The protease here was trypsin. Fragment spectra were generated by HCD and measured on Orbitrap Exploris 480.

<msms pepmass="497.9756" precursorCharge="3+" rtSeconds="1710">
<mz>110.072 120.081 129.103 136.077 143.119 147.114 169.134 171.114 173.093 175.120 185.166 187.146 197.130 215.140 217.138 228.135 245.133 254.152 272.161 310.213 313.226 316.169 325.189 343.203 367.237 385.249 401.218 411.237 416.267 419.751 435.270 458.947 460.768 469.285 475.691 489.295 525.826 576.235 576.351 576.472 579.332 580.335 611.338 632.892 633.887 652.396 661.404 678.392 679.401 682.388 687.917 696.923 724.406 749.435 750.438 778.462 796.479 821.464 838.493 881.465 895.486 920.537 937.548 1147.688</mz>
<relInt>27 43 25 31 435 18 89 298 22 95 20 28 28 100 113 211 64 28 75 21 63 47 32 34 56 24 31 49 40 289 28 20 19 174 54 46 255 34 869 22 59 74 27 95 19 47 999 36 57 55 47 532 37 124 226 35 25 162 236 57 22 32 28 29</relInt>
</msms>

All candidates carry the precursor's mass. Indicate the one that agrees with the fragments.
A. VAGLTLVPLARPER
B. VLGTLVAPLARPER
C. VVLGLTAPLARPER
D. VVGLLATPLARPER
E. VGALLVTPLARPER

VAGLTLVPLARPER, labeled A.

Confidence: 99%
Annotation:
y12^2: 661.40
y10^2: 576.35
y13^2: 696.92
a2: 143.12
b2: 171.11
y7^2: 419.75
y9^2: 525.83
y7: 838.49
b3: 228.14
y8^2: 469.29
y7-NH3: 821.46
int LT: 215.14
y1: 175.12
y11^2: 632.89
int VP-CO: 169.13
int GLT: 272.16
y7-NH3^2: 411.24
y13-H2O^2: 687.92
y12-H2O^2: 652.40
y8-NH3: 920.54
y3: 401.22
int GLT-H2O: 254.15
int LT-CO: 187.15
int VP: 197.13
int GLTL: 385.25
int LVP: 310.21
y8-NH3^2: 460.77
Probable second peptide in the scan: LMAVYALGR (2+, m/z 497.28): b2 245.13, b3 316.17, y4 416.27, y5 579.33, y6 678.39, y7 749.44